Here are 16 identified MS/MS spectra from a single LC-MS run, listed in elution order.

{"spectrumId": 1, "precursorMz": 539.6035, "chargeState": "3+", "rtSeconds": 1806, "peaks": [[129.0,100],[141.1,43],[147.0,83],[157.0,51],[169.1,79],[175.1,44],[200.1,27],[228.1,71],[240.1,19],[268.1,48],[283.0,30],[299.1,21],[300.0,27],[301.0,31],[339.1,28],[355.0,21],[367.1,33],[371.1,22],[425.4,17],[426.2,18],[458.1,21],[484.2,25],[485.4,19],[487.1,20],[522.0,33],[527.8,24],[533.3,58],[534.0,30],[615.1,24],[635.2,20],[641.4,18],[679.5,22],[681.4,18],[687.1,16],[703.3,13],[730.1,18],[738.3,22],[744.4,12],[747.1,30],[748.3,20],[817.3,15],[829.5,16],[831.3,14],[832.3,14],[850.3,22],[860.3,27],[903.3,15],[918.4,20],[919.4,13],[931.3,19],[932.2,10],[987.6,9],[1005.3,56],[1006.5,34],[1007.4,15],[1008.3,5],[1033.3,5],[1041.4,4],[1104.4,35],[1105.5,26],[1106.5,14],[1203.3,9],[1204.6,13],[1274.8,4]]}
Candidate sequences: {"SSAPAVVSSTDMLHSK": "very strong"}
Molecular formula: C67H113N19O25S
Bond coverage: 11 of 15
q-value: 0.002
Neutral mass: 1615.789 Da
Ions assigned:
129.0  y1-H2O
147.0  y1
157.0  b2-H2O
175.1  b2
228.1  b3-H2O
371.1  y3
458.1  y13+++
484.2  y4
730.1  y6
831.3  y7
918.4  y8
919.4  y8 isotope
1005.3  y9
1006.5  y9 isotope
1104.4  y10
1105.5  y10 isotope
1274.8  y12

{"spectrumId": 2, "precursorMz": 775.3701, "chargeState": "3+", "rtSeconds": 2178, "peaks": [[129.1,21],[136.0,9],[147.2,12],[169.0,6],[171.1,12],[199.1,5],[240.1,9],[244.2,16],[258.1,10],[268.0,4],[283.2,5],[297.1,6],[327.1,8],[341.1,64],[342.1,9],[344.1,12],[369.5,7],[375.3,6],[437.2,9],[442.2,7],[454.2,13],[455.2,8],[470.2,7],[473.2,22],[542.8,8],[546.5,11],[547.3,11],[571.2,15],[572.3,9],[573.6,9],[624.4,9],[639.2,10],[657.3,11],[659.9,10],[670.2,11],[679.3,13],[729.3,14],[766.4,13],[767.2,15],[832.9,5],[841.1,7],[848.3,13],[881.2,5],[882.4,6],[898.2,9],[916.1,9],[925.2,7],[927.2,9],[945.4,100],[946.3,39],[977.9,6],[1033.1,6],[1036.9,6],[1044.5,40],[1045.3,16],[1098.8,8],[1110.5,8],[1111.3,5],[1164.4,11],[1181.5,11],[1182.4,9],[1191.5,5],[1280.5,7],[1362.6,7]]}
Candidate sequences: {"QEPVANGAGNGDAVVPTNEEVEK": "very strong"}
Molecular formula: C96H154N28O39
Bond coverage: 12 of 22
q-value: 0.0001
Neutral mass: 2323.088 Da
Ions assigned:
129.1  y1-H2O
147.2  y1
240.1  b2-H2O
258.1  b2
327.1  a3
375.3  y3
437.2  b4-NH3
454.2  b4
473.2  y8++
639.2  b6
679.3  b7-NH3
729.3  y6-H2O
767.2  b8
848.3  y7
945.4  y8
946.3  y8 isotope
1044.5  y9
1045.3  y9 isotope
1098.8  y22++
1110.5  b12
1111.3  b12 isotope
1181.5  b13
1182.4  b13 isotope
1280.5  b14
1362.6  b15-NH3

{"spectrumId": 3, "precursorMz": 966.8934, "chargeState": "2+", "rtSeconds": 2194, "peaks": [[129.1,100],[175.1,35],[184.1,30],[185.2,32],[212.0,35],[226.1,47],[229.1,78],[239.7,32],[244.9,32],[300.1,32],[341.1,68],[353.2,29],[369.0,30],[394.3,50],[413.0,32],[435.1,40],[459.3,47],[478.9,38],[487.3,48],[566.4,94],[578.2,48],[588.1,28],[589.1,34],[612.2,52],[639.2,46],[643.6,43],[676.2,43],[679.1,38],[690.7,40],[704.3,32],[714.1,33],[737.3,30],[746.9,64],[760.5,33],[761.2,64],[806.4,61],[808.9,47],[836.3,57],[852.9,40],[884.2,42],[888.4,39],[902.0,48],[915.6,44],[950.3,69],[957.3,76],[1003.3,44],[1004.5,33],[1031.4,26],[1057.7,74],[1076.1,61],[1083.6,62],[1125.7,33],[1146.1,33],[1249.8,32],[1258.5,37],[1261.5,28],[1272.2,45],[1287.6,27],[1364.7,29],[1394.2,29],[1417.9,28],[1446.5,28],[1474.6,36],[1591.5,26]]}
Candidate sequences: {"NNLSENEEDYHYCFR": "strong"}
Molecular formula: C82H113N23O30S
Bond coverage: 7 of 14
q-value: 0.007
Neutral mass: 1931.772 Da
Ions assigned:
175.1  y1
212.0  b2-NH3
229.1  b2
588.1  y4
852.9  y13++
888.4  y6
1003.3  y7
1261.5  y9
1591.5  y12

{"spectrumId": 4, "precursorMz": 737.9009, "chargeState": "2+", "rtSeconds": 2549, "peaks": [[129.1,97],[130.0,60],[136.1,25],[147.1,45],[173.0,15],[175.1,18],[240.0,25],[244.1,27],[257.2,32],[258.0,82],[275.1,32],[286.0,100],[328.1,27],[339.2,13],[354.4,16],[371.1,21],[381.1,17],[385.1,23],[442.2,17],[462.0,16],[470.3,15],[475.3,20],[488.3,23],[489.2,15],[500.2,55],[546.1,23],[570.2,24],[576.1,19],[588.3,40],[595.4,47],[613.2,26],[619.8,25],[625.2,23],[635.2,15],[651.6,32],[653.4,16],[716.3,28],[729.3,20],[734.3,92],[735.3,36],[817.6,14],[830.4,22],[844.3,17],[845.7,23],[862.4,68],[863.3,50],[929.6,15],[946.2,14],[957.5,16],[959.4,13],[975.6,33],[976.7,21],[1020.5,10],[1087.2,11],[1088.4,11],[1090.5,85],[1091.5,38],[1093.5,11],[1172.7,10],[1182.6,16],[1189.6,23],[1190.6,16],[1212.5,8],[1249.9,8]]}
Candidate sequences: {"GDIVDIKGMGTIQK": "very strong"}
Molecular formula: C63H111N17O21S
Bond coverage: 10 of 13
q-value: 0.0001
Neutral mass: 1473.787 Da
Ions assigned:
129.1  y1-H2O
147.1  y1
173.0  b2
257.2  y2-H2O
258.0  a3
275.1  y2
286.0  b3
371.1  y3-NH3 or b7++
385.1  b4
488.3  y9++
489.2  y4
500.2  b5
546.1  y5
595.4  y11++
613.2  b6
716.3  y7-H2O
734.3  y7
735.3  y7 isotope
862.4  y8
957.5  y9-H2O
975.6  y9
976.7  y9 isotope
1090.5  y10
1091.5  y10 isotope
1182.6  b12-H2O
1189.6  y11
1190.6  y11 isotope

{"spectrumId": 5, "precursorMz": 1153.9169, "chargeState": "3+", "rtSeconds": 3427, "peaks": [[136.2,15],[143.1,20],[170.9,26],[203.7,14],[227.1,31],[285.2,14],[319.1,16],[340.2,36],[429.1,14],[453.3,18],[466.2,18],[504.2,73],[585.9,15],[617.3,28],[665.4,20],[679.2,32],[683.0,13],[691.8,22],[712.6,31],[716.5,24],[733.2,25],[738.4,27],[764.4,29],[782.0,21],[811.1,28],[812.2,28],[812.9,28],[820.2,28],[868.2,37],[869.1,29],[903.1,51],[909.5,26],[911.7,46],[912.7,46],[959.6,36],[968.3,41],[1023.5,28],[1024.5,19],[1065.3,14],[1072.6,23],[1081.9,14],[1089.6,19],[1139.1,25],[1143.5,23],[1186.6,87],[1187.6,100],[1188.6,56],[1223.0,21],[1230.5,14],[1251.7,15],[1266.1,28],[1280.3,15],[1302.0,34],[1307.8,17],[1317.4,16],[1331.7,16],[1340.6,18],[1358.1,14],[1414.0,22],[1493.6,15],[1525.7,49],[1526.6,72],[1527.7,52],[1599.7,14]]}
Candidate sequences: {"AVLGNKEHQSENGQEISLPELPSGQTVIGQDGK": "strong"}
Molecular formula: C146H239N43O54
Bond coverage: 13 of 32
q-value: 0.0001
Neutral mass: 3458.729 Da
Ions assigned:
143.1  a2
170.9  b2
319.1  y3
429.1  y4-H2O
504.2  y5
617.3  y6
683.0  b13++
712.6  b7
716.5  y7
820.2  y16++ or b23+++
868.2  b16++
911.7  b17++
968.3  b18++
1089.6  y11
1186.6  y12
1307.8  b12
1525.7  y15

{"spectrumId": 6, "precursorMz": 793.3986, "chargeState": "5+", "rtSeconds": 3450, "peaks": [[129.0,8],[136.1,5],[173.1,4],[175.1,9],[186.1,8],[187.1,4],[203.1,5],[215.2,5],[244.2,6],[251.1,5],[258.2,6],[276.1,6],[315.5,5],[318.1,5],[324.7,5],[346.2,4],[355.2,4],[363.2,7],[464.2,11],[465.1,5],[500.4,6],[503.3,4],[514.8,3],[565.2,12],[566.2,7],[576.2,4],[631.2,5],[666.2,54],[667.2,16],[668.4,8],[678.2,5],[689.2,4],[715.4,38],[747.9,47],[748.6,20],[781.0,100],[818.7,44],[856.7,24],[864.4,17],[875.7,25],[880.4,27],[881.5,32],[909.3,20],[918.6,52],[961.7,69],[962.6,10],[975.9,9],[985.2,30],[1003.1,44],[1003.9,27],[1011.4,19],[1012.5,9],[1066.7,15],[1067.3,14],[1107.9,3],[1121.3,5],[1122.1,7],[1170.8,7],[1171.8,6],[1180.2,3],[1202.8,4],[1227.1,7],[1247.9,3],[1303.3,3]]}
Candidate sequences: {"TFRTERPVNSAAVSPIYDHVVLGGGQEAMDVTTTSTR": "very strong"}
Molecular formula: C169H272N50O58S
Bond coverage: 18 of 36
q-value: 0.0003
Protein match: Eukaryotic translation initiation factor 3 subunit I (eif3i, Q66J51)
Protein positions: 225-261
Neutral mass: 3961.957 Da
Ions assigned:
136.1  imm. Y
175.1  y1
203.1  b3++
258.2  y2-H2O
276.1  y2
318.1  b5++
346.2  y3-NH3
363.2  y3
464.2  y4
565.2  y5
666.2  y6
667.2  y6 isotope
715.4  b13++
747.9  b20+++
781.0  b21+++
818.7  b22+++
856.7  b24+++
864.4  b16++
875.7  b25+++
880.4  y8
985.2  b28+++
1003.1  b18++
1011.4  y9
1012.5  y9 isotope
1121.3  b20++
1170.8  b21++
1227.1  b22++

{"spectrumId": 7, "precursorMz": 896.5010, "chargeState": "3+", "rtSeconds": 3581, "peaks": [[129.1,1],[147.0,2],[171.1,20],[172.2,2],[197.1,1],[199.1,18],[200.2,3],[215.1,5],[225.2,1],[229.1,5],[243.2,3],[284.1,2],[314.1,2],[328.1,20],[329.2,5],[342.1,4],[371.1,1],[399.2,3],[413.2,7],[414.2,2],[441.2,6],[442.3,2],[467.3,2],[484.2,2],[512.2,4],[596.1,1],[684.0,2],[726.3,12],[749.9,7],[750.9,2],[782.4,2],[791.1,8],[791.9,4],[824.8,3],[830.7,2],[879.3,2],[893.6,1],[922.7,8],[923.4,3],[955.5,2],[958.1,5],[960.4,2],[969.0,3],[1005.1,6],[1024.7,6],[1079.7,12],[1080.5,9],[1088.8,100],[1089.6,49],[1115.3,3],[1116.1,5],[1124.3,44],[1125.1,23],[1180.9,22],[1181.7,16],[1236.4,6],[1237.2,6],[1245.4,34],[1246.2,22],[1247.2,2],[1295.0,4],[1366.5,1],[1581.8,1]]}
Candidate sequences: {"VVEIAPAAQLDLQLRDRLTHDSVK": "strong"}
Molecular formula: C117H199N35O37
Bond coverage: 9 of 23
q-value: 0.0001
Protein match: Pyruvate carboxylase (pc.L, A0A974D4L2)
Protein positions: 274-297
Neutral mass: 2686.481 Da
Ions assigned:
147.0  y1
171.1  a2
199.1  b2
229.1  y2-NH3
328.1  b3
413.2  a4
441.2  b4
442.3  b4 isotope
512.2  b5
726.3  y19+++
749.9  y20+++
791.1  y13++
955.5  y8
969.0  y16++
1079.7  y19-H2O++
1088.8  y19++
1115.3  y20-H2O++
1124.3  y20++
1180.9  y21++
1245.4  y22++
1295.0  y23++

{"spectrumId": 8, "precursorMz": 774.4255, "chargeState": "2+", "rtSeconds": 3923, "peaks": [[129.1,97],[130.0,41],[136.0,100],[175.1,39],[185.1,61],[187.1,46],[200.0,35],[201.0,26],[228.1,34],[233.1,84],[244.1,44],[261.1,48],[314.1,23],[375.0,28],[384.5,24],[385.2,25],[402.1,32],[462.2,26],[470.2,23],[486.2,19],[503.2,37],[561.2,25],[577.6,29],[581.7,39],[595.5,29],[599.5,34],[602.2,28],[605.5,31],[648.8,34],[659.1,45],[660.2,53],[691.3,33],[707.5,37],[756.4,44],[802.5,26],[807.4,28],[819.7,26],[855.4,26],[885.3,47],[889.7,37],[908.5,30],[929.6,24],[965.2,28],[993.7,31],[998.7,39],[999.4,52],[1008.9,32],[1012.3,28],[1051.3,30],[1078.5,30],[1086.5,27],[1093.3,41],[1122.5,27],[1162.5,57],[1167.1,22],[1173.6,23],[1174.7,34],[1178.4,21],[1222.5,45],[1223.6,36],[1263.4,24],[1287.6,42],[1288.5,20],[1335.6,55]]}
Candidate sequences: {"FLNSSNLLGVQVEK": "very strong"}
Molecular formula: C69H114N18O22
Bond coverage: 7 of 13
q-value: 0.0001
Neutral mass: 1546.836 Da
Ions assigned:
233.1  a2
261.1  b2
375.0  b3 or y3
462.2  b4
486.2  y4-NH3
503.2  y4
602.2  y5
659.1  y6
885.3  y8
999.4  y9
1086.5  y10
1173.6  y11 or b11
1287.6  y12
1288.5  y12 isotope

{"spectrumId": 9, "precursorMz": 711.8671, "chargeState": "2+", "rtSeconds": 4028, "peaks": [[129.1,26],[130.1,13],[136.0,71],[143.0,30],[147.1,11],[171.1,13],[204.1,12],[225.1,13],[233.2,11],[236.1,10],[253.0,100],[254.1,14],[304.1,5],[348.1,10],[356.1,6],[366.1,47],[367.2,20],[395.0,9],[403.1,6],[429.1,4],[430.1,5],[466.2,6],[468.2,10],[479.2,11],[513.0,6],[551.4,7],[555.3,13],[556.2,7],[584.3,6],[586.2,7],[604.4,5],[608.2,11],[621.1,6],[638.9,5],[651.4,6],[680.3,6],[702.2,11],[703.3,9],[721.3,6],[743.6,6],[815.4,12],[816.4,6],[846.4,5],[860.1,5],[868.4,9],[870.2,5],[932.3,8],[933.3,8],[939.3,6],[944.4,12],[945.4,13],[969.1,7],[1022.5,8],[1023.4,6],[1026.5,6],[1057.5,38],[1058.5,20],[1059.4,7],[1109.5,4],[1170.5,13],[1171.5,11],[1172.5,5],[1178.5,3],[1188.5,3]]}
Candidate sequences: {"DHILEIFSTYGK": "very strong"}
Molecular formula: C66H99N15O20
Bond coverage: 10 of 11
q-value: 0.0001
Neutral mass: 1421.720 Da
Ions assigned:
129.1  y1-H2O
136.0  imm. Y
147.1  y1
204.1  y2
225.1  a2
253.0  b2
348.1  b3-H2O
366.1  b3
367.2  y3
468.2  y4
479.2  b4
555.3  y5
608.2  b5
702.2  y6
721.3  b6
815.4  y7
816.4  y7 isotope
868.4  b7
944.4  y8
1057.5  y9
1058.5  y9 isotope
1170.5  y10
1171.5  y10 isotope

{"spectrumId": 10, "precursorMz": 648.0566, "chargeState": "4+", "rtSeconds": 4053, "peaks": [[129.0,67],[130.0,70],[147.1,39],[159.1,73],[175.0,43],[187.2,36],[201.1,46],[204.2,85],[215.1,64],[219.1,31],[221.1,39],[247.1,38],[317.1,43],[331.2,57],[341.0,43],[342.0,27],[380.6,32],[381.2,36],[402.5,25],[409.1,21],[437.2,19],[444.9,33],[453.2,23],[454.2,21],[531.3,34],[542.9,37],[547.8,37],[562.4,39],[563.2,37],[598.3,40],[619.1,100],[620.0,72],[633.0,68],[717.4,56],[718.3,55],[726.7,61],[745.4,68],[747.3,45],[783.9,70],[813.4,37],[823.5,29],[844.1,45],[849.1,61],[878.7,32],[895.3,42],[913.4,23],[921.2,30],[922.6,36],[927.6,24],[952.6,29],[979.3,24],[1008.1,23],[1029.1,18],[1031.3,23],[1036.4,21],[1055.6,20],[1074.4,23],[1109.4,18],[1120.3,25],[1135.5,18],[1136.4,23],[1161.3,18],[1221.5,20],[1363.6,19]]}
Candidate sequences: {"EAVHEAWAEDVDSRVNFAMDIGK": "very strong"}
Molecular formula: C112H169N31O38S
Bond coverage: 9 of 22
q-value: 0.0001
Neutral mass: 2588.197 Da
Ions assigned:
147.1  y1
159.1  imm. W
201.1  b2
204.2  y2
219.1  b4++
317.1  y3
437.2  b4
619.1  y11++ or b11++
726.7  y13++
783.9  y14++
823.5  b7
895.3  y8

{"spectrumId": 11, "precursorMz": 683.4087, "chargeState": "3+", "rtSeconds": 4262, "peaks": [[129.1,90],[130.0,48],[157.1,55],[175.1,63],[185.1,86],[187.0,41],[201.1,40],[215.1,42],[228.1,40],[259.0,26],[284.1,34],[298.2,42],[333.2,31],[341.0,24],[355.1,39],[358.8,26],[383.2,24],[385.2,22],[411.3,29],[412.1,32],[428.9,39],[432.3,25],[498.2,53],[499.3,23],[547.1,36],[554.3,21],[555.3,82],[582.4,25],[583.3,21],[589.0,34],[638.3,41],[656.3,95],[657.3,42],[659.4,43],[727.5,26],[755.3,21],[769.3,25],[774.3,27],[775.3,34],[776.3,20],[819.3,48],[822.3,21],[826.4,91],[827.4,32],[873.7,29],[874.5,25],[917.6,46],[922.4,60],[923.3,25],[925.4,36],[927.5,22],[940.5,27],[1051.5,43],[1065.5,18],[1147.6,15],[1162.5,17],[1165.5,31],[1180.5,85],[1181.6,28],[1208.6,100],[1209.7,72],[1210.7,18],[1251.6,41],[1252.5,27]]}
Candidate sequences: {"LTSPEALKPSVVGITGPLIR": "very strong"}
Molecular formula: C93H162N24O27
Bond coverage: 11 of 19
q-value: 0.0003
Neutral mass: 2047.204 Da
Ions assigned:
157.1  y1-H2O
175.1  y1
187.0  a2
201.1  y3++
215.1  b2
284.1  b3-H2O
383.2  y3-H2O
385.2  y7++
498.2  y4
499.3  y4 isotope
555.3  y5
656.3  y6
657.3  y6 isotope
769.3  y7
826.4  y8
827.4  y8 isotope
874.5  y17++
917.6  y18++
925.4  y9
1208.6  y12
1209.7  y12 isotope

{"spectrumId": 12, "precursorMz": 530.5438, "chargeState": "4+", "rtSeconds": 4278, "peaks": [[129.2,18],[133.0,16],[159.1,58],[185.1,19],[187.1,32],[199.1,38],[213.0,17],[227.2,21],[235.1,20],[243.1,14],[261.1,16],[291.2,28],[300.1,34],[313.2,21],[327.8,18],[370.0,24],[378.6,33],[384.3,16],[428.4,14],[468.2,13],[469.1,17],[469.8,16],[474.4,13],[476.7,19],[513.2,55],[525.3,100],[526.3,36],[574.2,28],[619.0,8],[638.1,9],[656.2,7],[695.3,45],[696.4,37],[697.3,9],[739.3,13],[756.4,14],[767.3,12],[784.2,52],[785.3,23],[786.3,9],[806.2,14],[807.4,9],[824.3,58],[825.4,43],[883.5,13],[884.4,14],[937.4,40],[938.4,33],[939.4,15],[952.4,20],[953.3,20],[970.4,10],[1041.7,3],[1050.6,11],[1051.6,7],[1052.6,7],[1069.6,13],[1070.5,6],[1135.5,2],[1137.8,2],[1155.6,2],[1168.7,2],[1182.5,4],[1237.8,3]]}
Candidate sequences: {"NSDRTPLVSVLLEGLPHSGK": "very strong"}
Molecular formula: C92H155N27O30
Bond coverage: 11 of 19
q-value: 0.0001
Protein match: Vesicle-fusing ATPase (nsf.L, A0A8J1LQF9)
Protein positions: 530-549
Neutral mass: 2118.146 Da
Ions assigned:
159.1  b3++
187.1  y2-NH3
291.2  y3
525.3  y5
526.3  y5 isotope
574.2  b5
619.0  y12++
695.3  y7
767.3  b7-NH3
784.2  b7
785.3  b7 isotope
806.2  y8-H2O
807.4  y8-H2O isotope
824.3  y8
883.5  b8
937.4  y9
952.4  b9-H2O
953.3  b9-NH3
970.4  b9
1050.6  y10
1051.6  y10 isotope
1069.6  b10
1070.5  b10 isotope
1182.5  b11

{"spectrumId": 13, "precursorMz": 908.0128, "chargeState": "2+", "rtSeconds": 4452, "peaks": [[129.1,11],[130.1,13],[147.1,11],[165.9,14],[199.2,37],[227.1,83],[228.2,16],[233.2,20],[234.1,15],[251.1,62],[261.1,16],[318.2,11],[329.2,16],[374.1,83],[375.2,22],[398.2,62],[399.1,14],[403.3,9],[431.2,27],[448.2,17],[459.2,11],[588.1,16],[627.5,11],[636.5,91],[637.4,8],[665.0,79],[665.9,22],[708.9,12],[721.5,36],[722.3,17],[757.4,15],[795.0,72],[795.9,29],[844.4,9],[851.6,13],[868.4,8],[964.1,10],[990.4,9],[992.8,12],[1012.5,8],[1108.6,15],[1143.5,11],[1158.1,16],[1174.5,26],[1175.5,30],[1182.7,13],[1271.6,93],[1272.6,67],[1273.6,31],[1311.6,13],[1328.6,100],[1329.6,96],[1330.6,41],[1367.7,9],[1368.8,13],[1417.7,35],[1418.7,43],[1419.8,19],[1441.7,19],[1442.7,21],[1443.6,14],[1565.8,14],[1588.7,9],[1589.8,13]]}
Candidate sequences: {"IIFIGPPSSAIRDMGIK": "very strong"}
Molecular formula: C83H139N21O22S
Bond coverage: 9 of 16
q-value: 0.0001
Neutral mass: 1814.011 Da
Ions assigned:
129.1  y1-H2O
147.1  y1
199.2  a2
227.1  b2
374.1  b3
375.2  b3 isotope
431.2  y4-NH3
448.2  y4
459.2  a4
588.1  y11++
636.5  y12++
665.0  y13++
721.5  y14++
795.0  y15++
851.6  y16++
990.4  y9
1174.5  y11
1271.6  y12
1272.6  y12 isotope
1311.6  y13-NH3
1328.6  y13
1329.6  y13 isotope
1367.7  b13
1441.7  y14
1442.7  y14 isotope
1588.7  y15

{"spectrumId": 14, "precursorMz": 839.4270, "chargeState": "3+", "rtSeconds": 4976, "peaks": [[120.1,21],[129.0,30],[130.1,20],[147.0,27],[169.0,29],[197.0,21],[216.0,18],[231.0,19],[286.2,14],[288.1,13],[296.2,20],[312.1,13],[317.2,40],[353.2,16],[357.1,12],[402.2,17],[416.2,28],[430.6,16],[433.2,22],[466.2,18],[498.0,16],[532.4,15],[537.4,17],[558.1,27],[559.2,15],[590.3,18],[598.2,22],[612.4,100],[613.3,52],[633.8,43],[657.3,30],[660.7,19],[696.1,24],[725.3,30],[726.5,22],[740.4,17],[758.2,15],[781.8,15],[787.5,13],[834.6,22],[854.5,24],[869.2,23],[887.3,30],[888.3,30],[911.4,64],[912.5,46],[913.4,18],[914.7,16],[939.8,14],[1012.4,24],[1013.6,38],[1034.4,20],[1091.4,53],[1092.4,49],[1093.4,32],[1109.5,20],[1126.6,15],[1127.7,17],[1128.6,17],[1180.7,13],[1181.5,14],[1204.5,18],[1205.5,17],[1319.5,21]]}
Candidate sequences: {"SFGHEVTEFGLDANTGELPVVGIK": "very strong"}
Molecular formula: C113H174N28O37
Bond coverage: 16 of 23
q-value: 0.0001
Protein match: Protein disulfide-isomerase (pdia3.S, Q7ZWU3)
Protein positions: 303-326
Neutral mass: 2515.259 Da
Ions assigned:
129.0  y1-H2O
147.0  y1
317.2  y3
416.2  y4
558.1  b5
590.3  y12-H2O++
612.4  y6
613.3  y6 isotope
657.3  y13++ or b6
660.7  b12++
725.3  y7
758.2  b7
854.5  y8
869.2  b8-H2O
887.3  b8
911.4  y9
912.5  y9 isotope
1012.4  y10
1034.4  b9
1091.4  b10
1109.5  y11-NH3
1126.6  y11
1204.5  b11
1319.5  b12

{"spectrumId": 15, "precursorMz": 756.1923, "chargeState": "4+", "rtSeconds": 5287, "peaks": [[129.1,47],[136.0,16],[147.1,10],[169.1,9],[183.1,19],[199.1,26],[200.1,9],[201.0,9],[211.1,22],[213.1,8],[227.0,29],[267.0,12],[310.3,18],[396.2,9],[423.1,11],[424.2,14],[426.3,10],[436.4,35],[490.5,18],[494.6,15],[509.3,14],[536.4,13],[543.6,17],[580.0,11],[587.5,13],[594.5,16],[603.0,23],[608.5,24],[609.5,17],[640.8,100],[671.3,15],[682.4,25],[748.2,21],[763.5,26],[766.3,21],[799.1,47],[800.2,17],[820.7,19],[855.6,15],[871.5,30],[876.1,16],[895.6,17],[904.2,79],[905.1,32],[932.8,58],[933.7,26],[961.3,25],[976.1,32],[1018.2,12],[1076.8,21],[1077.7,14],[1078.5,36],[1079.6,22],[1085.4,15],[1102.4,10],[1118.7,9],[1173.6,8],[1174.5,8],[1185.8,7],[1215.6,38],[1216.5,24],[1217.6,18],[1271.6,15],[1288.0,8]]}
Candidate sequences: {"PELAVDRVVVHPLVLLSVVDHFNRIGK": "very strong"}
Molecular formula: C139H229N39O36
Bond coverage: 11 of 26
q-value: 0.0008
Neutral mass: 3020.740 Da
Ions assigned:
129.1  y1-H2O
147.1  y1
199.1  a2
227.0  b2
436.4  y7++
490.5  b9++
587.5  y5
608.5  b11++
799.1  y14++
855.6  y15++
871.5  y7
876.1  b16++
904.2  y16++
932.8  y25+++
1078.5  b10
1079.6  b10 isotope
1085.4  y9
1215.6  b11
1216.5  b11 isotope
1271.6  y11

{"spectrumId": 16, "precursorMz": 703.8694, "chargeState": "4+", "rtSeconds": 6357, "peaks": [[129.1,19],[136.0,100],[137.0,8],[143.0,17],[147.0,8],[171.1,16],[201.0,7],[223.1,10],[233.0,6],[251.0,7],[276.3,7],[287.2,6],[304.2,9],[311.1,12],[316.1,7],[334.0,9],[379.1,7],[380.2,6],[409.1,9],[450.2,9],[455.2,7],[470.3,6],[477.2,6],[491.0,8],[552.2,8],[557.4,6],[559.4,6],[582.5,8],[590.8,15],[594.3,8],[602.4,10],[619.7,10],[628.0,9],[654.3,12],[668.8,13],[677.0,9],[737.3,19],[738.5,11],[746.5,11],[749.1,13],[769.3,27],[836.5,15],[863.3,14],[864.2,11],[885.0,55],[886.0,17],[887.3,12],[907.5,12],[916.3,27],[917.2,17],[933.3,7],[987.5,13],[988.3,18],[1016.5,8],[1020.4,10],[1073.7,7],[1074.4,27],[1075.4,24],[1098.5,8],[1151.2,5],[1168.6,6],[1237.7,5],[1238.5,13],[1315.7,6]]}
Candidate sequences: {"AHQNTLESYPPFLFFLAVGGLTHPR": "strong"}
Molecular formula: C133H194N34O34
Bond coverage: 9 of 24
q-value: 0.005
Protein match: Glutathione S-transferase 3, mitochondrial (mgst3.S, Q6DJQ1)
Protein positions: 60-84
Neutral mass: 2811.448 Da
Ions assigned:
136.0  imm. Y
409.1  y3
552.2  b5
619.7  b11++
737.3  y7
738.5  y7 isotope
836.5  y8
885.0  y16++
907.5  y9
1016.5  a9
1020.4  y10
1074.4  y19++
1238.5  b11

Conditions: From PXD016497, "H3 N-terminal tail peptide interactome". The specimen is from Xenopus laevis. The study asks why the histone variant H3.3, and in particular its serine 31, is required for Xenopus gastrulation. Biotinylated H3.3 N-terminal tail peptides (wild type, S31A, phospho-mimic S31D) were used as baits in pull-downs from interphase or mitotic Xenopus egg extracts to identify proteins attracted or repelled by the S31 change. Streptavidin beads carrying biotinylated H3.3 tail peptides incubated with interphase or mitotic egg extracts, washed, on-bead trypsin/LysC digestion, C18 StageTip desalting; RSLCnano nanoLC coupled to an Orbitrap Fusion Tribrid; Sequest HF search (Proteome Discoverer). Sample conditions: material: egg extract; extract: biotinylated H3.3 N-terminal tail peptide pull-down, streptavidin beads. Cleavage enzyme: trypsin. Fragmentation was done with HCD. MS2 resolution: low (0.5 m/z tolerance).